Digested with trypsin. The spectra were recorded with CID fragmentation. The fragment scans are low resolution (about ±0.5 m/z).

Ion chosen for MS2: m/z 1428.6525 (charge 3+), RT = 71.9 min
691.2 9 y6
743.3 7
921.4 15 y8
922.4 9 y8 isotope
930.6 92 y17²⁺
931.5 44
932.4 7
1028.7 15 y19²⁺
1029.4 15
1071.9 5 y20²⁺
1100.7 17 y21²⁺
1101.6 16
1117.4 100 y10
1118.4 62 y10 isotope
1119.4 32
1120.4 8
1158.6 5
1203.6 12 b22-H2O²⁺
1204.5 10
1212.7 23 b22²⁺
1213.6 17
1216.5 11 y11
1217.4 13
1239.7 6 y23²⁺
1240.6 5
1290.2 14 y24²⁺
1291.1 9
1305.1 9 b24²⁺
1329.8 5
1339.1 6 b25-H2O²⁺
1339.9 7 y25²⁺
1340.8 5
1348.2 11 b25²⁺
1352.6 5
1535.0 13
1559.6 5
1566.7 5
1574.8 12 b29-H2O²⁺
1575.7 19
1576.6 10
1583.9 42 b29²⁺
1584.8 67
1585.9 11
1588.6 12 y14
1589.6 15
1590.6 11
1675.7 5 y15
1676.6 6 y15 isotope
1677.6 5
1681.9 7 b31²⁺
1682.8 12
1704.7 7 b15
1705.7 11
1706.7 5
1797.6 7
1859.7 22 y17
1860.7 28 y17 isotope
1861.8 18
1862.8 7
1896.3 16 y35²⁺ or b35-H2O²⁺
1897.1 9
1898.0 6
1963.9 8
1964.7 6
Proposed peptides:
  VEYTPYEEGVHSVDVTYDGSPVPSSPFQVPVTEGC[Carbamidomethyl]DPSR isolated at M+1, 85%
  another sequence or form, 15%
Modified residues: carbamidomethylation on C35
Calculated mass: 4281.9325 Da
Matched intensity: 56%
Precursor neutral mass: 4282.936 Da (M+1 peak)
Order taken from the database: V1-D14, Y17-D18, P21-V22, P23-S24, P26-Q28, P30-V31, T32-E33, G34-R39